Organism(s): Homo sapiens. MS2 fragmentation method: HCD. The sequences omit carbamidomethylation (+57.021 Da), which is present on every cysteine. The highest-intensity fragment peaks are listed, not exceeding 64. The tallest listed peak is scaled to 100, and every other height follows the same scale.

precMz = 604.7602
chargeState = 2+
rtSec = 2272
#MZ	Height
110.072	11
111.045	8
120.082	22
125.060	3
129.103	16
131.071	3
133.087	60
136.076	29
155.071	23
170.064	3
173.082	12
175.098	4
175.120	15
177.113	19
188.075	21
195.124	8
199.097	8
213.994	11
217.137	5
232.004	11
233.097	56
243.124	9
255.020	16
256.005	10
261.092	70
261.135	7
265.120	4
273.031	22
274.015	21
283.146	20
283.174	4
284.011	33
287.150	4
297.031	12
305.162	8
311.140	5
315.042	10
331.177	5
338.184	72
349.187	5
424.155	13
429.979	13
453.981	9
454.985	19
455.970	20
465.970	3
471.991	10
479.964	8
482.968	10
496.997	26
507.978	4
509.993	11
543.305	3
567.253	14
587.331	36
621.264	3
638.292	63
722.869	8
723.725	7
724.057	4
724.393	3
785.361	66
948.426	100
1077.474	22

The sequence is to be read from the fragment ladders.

Precursor m/z 604.7602 at 2+ works out to 1207.506 Da neutral mass.

y ions read from the C-terminal end; the starting point is water plus a proton (19.018):
y1 175.120: +156.102 = R
y2 338.184: +163.064 = Y
y4 567.253: +229.069 = possibly D + N
y5 638.292: +71.039 = A
y6 785.361: +147.069 = F
y7 948.426: +163.065 = Y
y8 1077.474: +129.048 = E
Gap from the last y ion to MH+: 131.04 = M

b ions, from the N-terminus, starting at a proton (1.007):
b2 261.092: +260.085 = possibly E + M
b3 424.155: +163.063 = Y

The steps fix MEYFA<gap 229.069>YR, where a mass stands for residues that they leave open.

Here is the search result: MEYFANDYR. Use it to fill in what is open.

229.069: ND, 229.070 by calculation
Peptide mass: 1207.497 Da (calculated).

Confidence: 99%
Peak annotations: 120.082 is Imm-F, 136.076 is Imm-Y, 175.120 is y1+, 233.097 is a2+, 261.092 is b2+, 311.140 is y5-NH3++, 338.184 is y2+, 424.155 is b3+, 567.253 is y4+, 621.264 is y5-NH3+, 638.292 is y5+, 785.361 is y6+, 948.426 is y7+, 1077.474 is y8+